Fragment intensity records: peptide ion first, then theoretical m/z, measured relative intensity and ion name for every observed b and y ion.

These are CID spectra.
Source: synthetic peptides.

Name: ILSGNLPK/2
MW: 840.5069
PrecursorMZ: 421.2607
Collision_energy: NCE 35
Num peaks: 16
147.113 1 y1
227.175 31 b2
236.150 1 y4^2
244.166 2 y2
308.177 1 y6^2
314.207 2 b3
357.250 1 y3
364.719 1 y7^2
371.229 1 b4
471.293 1 y4
485.272 1 b5
528.314 3 y5
598.356 2 b6
615.346 100 y6
695.409 1 b7
728.430 5 y7

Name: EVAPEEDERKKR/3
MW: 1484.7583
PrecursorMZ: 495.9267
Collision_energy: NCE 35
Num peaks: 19
175.119 3 y1
229.118 6 b2
294.209 3 y4^2
300.155 2 b3
303.214 1 y2
358.730 23 y5^2
416.243 8 y6^2
431.309 1 y3
480.765 8 y7^2
545.286 6 y8^2
587.410 1 y4
592.283 1 b10^2
593.812 100 y9^2
629.331 40 y10^2
655.293 1 b6
656.331 2 b11^2
716.453 1 y5
770.320 1 b7
899.363 1 b8

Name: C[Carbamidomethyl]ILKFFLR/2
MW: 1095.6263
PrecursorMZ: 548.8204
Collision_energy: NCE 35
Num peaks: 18
175.119 13 y1
258.154 2 b4^2
274.122 41 b2
288.203 6 y2
291.674 1 y4^2
387.206 21 b3
412.263 18 y6^2
435.271 29 y3
461.765 6 b7^2
468.805 16 y7^2
515.301 22 b4
582.340 76 y4
662.369 6 b5
710.435 60 y5
809.438 6 b6
823.519 100 y6
922.522 10 b7
936.603 1 y7

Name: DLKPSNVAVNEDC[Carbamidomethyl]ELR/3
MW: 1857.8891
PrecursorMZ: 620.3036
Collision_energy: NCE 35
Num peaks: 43
175.119 2 y1
179.110 1 b3^2
229.118 4 b2
271.153 1 b5^2
288.203 11 y2
289.142 2 y4^2
328.174 3 b6^2
346.655 5 y5^2
357.213 17 b3
377.708 28 b7^2
411.177 4 y6^2
413.227 60 b8^2
417.246 8 y3
454.266 8 b4
462.761 60 b9^2
468.198 51 y7^2
517.732 48 y8^2
519.783 33 b10^2
541.298 4 b5
553.251 35 y9^2
577.276 22 y4
584.304 85 b11^2
602.785 84 y10^2
641.817 14 b12^2
655.341 25 b6
659.806 8 y11^2
692.303 67 y5
721.833 9 b13^2
751.849 22 y13^2
754.409 33 b7
786.354 14 b14^2
815.896 9 y14^2
821.346 35 y6
825.446 87 b8
842.896 44 b15^2
872.438 2 y15^2
924.515 33 b9
935.389 100 y7
1034.457 27 y8
1038.558 6 b10
1105.494 5 y9
1167.600 1 b11
1204.563 1 y10

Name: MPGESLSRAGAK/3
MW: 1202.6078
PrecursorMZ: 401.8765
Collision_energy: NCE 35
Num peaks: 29
147.113 1 y1
173.608 1 y4^2
218.150 1 y2
229.101 1 b2
251.658 1 y5^2
275.171 1 y3
286.122 1 b3
295.174 1 y6^2
346.208 1 y4
351.716 1 y7^2
395.233 2 y8^2
415.165 1 b4
429.711 1 b8^2
459.754 1 y9^2
465.229 1 b9^2
488.265 26 y10^2
493.740 1 b10^2
502.197 1 b5
502.310 1 y5
529.258 2 b11^2
536.791 100 y11^2
589.342 1 y6
615.281 1 b6
702.313 1 b7
702.426 1 y7
789.458 1 y8
918.500 1 y9
929.451 1 b9
975.522 1 y10

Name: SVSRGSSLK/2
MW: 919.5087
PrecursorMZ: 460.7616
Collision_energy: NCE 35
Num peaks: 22
147.113 17 y1
187.108 6 b2
244.135 1 b5^2
246.145 1 y5^2
260.197 6 y2
274.140 1 b3
324.195 1 y6^2
331.167 1 b7^2
347.229 4 y3
367.711 14 y7^2
387.709 2 b8^2
417.246 5 y8^2
430.241 6 b4
434.261 6 y4
487.262 2 b5
491.282 7 y5
574.294 6 b6
647.383 2 y6
661.326 23 b7
734.416 25 y7
774.410 100 b8
833.484 1 y8

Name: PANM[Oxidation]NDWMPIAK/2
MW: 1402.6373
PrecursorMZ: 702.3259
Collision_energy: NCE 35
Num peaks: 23
218.150 11 y2
283.140 6 b3
331.234 4 y3
373.207 1 y6^2
428.287 100 y4
430.175 6 b4
544.218 6 b5
559.327 25 y5
561.260 7 y9^2
618.281 25 y10^2
653.800 8 y11^2
659.245 41 b6
745.407 49 y6
845.325 9 b7
860.433 16 y7
974.476 25 y8
976.365 45 b8
1073.418 2 b9
1121.512 8 y9
1186.502 14 b10
1235.555 16 y10
1257.539 11 b11
1306.592 4 y11

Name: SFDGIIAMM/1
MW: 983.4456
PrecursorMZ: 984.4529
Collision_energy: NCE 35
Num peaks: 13
281.099 1 y2
350.135 2 b3
352.136 1 y3
407.156 2 b4
465.220 13 y4
520.240 13 b5
578.304 1 y5
633.324 40 b6
635.326 1 y6
704.361 74 b7
750.352 3 y7
835.402 100 b8
897.421 1 y8

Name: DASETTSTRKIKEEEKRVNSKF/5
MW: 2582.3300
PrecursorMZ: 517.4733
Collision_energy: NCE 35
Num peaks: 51
166.086 6 y1
187.071 44 b2
248.132 1 y4^2
250.813 1 y6^3
274.103 8 b3
293.512 1 y7^3
294.181 1 y2
297.666 1 y5^2
336.526 6 y8^3
359.844 1 b10^3
375.716 2 y6^2
379.540 4 y9^3
381.213 1 y3
397.539 1 b11^3
403.146 3 b4
422.554 4 y10^3
439.764 30 y7^2
440.237 17 b12^3
465.253 3 y11^3
483.251 3 b13^3
502.947 19 y12^3
504.194 20 b5
504.285 20 y8^2
539.262 1 b10^2
545.646 3 y13^3
569.279 13 b15^3
595.804 100 b11^2
597.679 3 y14^3
605.241 22 b6
631.362 17 y15^3
633.328 11 y10^2
659.852 3 b12^2
660.373 3 y16^3
664.012 1 b17^3
694.055 5 y17^3
697.375 4 y11^2
724.373 3 b13^2
727.738 16 y18^3
753.917 2 y12^2
764.059 1 b20^3
788.894 5 b14^2
793.321 1 b8
817.965 1 y13^2
823.442 1 y21^3
853.416 1 b15^2
878.521 1 y7
917.463 1 b16^2
1007.563 1 y8
1040.579 1 y17^2
1145.585 1 b20^2
1155.624 1 y19^2